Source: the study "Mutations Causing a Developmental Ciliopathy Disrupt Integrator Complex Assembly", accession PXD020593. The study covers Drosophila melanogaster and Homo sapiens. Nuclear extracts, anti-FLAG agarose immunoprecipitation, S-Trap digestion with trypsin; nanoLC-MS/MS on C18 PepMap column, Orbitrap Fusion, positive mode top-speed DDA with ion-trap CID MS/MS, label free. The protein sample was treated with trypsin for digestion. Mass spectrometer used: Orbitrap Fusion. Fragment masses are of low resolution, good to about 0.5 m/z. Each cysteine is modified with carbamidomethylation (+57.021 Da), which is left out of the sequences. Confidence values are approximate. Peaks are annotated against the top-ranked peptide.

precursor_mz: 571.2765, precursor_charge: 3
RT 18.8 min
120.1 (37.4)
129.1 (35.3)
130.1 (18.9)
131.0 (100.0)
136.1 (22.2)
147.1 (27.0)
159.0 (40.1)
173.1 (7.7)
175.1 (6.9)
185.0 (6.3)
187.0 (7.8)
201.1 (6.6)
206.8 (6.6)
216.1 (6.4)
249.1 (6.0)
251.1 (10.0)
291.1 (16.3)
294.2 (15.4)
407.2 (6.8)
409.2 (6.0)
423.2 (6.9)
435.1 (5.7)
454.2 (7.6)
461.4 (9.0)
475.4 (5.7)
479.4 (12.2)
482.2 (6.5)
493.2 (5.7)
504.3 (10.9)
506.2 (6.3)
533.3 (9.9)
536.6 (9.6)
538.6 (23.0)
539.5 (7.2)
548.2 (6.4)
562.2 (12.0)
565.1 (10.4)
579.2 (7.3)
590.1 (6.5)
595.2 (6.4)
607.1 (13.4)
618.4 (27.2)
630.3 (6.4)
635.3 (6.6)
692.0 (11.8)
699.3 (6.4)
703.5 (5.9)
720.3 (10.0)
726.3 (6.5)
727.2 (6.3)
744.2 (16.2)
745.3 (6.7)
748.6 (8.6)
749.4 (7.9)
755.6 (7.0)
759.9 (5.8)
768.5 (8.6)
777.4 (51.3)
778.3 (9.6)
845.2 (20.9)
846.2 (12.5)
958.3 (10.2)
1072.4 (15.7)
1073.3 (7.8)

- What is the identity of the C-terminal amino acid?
  Lysine, symbol K.

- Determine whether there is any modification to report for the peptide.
  The answer is no.

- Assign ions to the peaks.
  y1 +K	147.1
y2 +F	294.2
y5 +QNA	607.1
y6 +H	744.2
y7 +T	845.2
y7²⁺	423.2
y8 +L	958.3
y9 +N	1072.4
y10²⁺ +Y	618.4
y11²⁺ +F	692.0
y12²⁺ +G	720.3
y13²⁺ +G	748.6
y14²⁺ +G	777.4
b2 +SA	159.0
b3 +G	216.1
y1-H2O	129.1
y5-NH3	590.1
y14-H2O²⁺	768.5
a2	131.0
y4 or y8²⁺	479.4
precursor-H2O³⁺	565.1
imm F	120.1
imm Y	136.1
y6+i	745.3
y7+i	846.2
y9+i	1073.3

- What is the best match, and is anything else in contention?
  #1 SAGGGFYNLTHQNAFK, 0.99

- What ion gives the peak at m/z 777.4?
  What appears at m/z 777.4 is y14²⁺, namely the last 14 residues (GGGFYNLTHQNAFK), charge 2+.

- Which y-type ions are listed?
  y1, y2, y5, y6, y7, y8, y9, y10, y11, y12, y13 and y14.

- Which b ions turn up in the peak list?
  b2 and b3.